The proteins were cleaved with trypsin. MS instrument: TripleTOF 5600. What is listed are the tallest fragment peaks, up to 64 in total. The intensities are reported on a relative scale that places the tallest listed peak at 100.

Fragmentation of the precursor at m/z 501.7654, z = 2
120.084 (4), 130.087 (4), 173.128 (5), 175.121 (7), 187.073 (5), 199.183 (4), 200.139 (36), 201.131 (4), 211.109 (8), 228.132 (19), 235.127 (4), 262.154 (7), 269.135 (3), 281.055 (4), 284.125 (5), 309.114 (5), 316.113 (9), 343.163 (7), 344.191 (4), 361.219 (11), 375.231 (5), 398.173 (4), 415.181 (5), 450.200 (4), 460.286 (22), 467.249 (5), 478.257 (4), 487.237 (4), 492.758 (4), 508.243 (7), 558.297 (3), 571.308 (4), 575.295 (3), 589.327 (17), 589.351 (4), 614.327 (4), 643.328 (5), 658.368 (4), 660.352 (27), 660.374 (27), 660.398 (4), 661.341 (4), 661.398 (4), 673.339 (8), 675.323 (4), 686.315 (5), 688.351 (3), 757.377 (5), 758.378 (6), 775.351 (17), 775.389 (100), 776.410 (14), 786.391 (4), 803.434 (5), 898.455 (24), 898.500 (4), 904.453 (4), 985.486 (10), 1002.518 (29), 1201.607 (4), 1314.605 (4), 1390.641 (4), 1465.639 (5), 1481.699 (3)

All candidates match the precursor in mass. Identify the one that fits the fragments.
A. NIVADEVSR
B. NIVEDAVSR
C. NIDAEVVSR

The answer is C. Counting the matched b and y ions gives 5 for A, 5 for B and 9 for C.

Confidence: 0.99
Interpreted peaks: 175.121 y1 +R, 262.154 y2 +S, 361.219 y3 +V, 460.286 y4 +V, 589.327 y5 +E, 660.374 y6 +A, 775.389 y7 +D, 228.132 b2 +NI, 343.163 b3 +D, 344.191 y3-NH3, 571.308 y5-H2O, 643.328 y6-NH3, 757.377 y7-H2O, 758.378 y7-NH3, 211.109 b2-NH3, 200.139 a2, 492.758 precursor-H2O++, 1002.518 precursor, 187.073 int(DA), 316.113 int(DAE), 415.181 int(DAEV)